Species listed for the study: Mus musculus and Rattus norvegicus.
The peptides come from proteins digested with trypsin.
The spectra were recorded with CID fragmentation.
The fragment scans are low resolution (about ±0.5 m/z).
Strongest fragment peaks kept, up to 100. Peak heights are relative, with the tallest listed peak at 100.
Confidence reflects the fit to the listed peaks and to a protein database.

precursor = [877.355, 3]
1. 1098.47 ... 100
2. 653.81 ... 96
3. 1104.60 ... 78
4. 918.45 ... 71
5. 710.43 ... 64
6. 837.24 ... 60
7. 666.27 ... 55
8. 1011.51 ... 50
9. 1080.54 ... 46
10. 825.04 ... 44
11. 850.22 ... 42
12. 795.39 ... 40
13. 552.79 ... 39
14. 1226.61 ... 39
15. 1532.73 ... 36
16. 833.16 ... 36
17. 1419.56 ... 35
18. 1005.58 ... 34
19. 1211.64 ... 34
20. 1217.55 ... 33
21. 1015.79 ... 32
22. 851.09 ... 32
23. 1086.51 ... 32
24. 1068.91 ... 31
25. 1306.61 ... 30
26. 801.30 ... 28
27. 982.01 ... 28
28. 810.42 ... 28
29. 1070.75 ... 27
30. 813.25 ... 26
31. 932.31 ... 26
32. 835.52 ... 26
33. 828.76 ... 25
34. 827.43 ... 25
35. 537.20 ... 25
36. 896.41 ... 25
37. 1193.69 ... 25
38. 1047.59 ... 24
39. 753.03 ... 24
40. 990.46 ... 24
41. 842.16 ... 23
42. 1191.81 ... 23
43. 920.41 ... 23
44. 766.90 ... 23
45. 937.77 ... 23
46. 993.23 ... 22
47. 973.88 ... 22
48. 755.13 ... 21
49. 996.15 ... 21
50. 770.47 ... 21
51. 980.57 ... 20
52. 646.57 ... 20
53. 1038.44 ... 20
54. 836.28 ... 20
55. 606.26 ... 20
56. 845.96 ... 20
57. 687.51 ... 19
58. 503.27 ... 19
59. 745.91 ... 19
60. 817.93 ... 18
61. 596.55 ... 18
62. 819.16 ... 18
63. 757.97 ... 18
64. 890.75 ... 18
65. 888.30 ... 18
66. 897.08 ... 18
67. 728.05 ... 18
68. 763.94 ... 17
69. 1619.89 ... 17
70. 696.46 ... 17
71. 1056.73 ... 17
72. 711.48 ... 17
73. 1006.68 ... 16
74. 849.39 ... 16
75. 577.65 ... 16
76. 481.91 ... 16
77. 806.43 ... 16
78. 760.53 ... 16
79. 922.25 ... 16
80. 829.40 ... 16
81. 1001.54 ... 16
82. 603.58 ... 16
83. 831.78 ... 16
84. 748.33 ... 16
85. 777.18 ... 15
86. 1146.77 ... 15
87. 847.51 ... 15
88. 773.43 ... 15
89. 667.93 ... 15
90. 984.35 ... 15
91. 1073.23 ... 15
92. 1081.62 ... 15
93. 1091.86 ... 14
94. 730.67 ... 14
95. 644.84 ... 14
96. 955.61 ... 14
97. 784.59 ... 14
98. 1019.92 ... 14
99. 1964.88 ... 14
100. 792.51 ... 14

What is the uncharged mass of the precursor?
2629.043 Da, i.e. (m/z − 1.00728) × 3.

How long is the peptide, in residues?
Its length is 25 residues.

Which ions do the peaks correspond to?
537.20	y4
552.79	b12^2+
596.55	b13^2+
653.81	b14^2+
666.27	y5
710.43	b15^2+
757.97	b16-H2O^2+
763.94	y13^2+
766.90	b16^2+
795.39	y6
810.42	b17^2+
896.41	y7
918.45	b19^2+
1005.58	b11
1006.68	b11 isotope
1011.51	y8
1047.59	b21^2+
1098.47	y9
1104.60	y19^2+ or b12
1211.64	y10
1217.55	b24-H2O^2+
1226.61	b24^2+
1306.61	b14
1419.56	b15
1532.73	b16
1619.89	b17
1964.88	b20

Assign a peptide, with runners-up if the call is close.
GGPGPGM(ox)M(ox)C(cam)GAVSDLLSDTEEDDKC(cam)
Certainty: 0.95

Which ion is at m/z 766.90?
m/z 766.90: b16^2+, the first 16 residues (GGPGPGMMCGAVSDLL), charge 2+.

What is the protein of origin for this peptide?
Voltage-dependent R-type calcium channel subunit alpha (Cacna1e, A0A087WS83, Mus musculus), residues 2249 to 2273; number of other genes with the same peptide: 1.

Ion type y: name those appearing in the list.
y4, y5, y6, y7, y8, y9, y10 and y13.